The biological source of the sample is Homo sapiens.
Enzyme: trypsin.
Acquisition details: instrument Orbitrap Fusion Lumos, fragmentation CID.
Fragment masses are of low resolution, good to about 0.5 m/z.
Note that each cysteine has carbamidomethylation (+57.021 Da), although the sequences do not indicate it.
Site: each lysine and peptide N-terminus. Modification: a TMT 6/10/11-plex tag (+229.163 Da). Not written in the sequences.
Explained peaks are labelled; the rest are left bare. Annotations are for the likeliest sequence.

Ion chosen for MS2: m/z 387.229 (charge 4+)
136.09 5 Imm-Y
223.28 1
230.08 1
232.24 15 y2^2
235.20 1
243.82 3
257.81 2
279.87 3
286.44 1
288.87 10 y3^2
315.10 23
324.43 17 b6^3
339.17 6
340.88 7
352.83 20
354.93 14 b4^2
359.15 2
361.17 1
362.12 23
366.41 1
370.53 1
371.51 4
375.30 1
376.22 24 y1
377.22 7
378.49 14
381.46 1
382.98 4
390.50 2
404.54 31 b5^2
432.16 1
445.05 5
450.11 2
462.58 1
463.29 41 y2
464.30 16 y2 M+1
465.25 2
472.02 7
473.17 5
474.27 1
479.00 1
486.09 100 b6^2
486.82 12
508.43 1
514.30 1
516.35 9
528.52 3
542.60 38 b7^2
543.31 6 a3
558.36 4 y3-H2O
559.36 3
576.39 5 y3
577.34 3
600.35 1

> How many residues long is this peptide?
Number of residues: 9.

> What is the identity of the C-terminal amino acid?
Lysine (K)

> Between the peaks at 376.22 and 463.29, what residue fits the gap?
The gap equals 87.07 and corresponds to serine (S), which has a residue mass of 87.03.

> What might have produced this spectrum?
{"FHGHVYLSK": "99%"}

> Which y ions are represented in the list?
y1, y2 and y3.

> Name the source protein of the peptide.
Nonsense-mediated mRNA decay factor SMG7 (SMG7, Q92540), residues 256 to 264.